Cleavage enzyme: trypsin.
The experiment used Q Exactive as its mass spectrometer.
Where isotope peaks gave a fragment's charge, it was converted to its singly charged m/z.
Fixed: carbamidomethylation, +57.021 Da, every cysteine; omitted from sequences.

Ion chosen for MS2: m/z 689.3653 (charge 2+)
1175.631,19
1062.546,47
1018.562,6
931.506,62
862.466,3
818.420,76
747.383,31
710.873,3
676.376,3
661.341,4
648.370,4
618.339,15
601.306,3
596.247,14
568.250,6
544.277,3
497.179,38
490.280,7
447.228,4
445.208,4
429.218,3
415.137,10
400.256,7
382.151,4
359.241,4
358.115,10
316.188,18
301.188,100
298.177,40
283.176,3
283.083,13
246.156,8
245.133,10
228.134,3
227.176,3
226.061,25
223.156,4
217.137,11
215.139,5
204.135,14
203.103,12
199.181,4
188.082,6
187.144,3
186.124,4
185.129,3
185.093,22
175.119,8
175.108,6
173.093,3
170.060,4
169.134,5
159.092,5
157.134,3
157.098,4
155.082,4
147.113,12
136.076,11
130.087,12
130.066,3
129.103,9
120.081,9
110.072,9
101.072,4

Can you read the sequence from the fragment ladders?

Precursor m/z = 689.3653, charge = 2+, neutral mass = 1376.716 Da.

Series: y; read from: C-terminus; start: water plus a proton (19.018):
y1 175.119: +156.101 = R
y2 246.156: +71.037 = A
y3 359.241: +113.085 = L/I
y4 490.280: +131.039 = M
y5 618.339: +128.059 = Q
y6 747.383: +129.044 = E
y7 818.420: +71.037 = A
y8 931.506: +113.086 = L/I
y9 1062.546: +131.040 = M
y10 1175.631: +113.085 = L/I
Final y -> MH+: 202.09 = possibly A + M, or T + T (order not shown)

b series, read from the N-terminus, beginning at a proton (1.007):
b2 203.103: +202.096 = possibly A + M, or T + T (order not shown)
b3 316.188: +113.085 = L/I
b4 447.228: +131.040 = M

Combined: [202.096 Da]LMLAEQMLAR. These steps give only the mass of each gap. I and L are not distinguished.

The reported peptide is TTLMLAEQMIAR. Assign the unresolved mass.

202.096 = TT (calculated 202.095)
Total: 1376.716 Da calculated, 1376.716 Da from the precursor.

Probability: 0.99
Peak identities:
101.072 → imm Q
157.134 → internal LA-CO
175.108 → a2
175.119 → y1
185.093 → b2-H2O
185.129 → internal LA
187.144 → internal TL-CO
203.103 → b2
215.139 → internal TL
217.137 → internal LM-CO
245.133 → internal LM
246.156 → y2
298.177 → b3-H2O
316.188 → b3
359.241 → y3
429.218 → b4-H2O
447.228 → b4
490.280 → y4
618.339 → y5
747.383 → y6
818.420 → y7
931.506 → y8
1062.546 → y9
1175.631 → y10